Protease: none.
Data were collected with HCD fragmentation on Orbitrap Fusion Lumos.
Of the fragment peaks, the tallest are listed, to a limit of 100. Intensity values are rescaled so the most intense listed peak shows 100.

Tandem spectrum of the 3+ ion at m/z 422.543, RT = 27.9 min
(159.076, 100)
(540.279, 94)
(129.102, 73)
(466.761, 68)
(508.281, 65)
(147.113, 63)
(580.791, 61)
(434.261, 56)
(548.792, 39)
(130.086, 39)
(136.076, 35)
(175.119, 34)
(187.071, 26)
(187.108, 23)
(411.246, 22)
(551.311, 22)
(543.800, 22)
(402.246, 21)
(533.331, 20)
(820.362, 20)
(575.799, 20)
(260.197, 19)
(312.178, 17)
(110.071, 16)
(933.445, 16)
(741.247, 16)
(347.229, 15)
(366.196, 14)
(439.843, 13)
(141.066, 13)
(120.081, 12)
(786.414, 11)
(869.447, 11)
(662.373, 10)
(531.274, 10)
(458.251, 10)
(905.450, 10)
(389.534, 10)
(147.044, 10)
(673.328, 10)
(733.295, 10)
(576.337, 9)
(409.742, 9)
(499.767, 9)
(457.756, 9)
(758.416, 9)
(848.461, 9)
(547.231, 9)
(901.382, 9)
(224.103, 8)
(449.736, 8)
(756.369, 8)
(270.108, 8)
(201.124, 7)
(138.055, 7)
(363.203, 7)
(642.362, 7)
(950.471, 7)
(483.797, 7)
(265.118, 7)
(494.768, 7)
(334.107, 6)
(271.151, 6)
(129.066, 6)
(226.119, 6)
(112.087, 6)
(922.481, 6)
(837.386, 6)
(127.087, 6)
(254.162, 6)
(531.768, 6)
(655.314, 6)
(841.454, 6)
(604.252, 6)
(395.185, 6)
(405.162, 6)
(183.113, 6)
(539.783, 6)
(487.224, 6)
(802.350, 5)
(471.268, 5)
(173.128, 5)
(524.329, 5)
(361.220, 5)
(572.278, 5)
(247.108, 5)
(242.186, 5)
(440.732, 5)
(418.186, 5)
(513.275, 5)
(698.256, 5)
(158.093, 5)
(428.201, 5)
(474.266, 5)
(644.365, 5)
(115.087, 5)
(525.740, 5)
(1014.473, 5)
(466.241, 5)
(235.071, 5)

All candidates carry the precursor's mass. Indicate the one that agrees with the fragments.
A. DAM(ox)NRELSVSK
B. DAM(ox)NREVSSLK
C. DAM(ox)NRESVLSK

Answer: B, DAM(ox)NREVSSLK. Looking at matched b and y ions, we get 11 for A, 14 for B and 12 for C.

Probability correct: 99%
Marked peaks: 112.087 immonium R-NH3, 129.102 y1-H2O, 130.086 y1-NH3, 147.113 y1, 159.076 a2, 187.071 b2, 242.186 y2-H2O, 260.197 y2, 270.108 b3-CH4SO, 334.107 b3, 347.229 y3, 409.742 y7^2, 418.186 internal-M(ox)NR, 434.261 y4, 457.756 y8-H2O^2, 458.251 y8-NH3^2, 466.761 y8^2, 508.281 y9-CH4SO^2, 531.274 y9-H2O^2, 531.768 y9-NH3^2, 533.331 y5, 540.279 y9^2, 543.800 y10-CH4SO^2, 547.231 internal-M(ox)NRE, 575.799 y10^2, 604.252 b5, 644.365 y6-H2O, 662.373 y6, 733.295 b6, 901.382 b8-H2O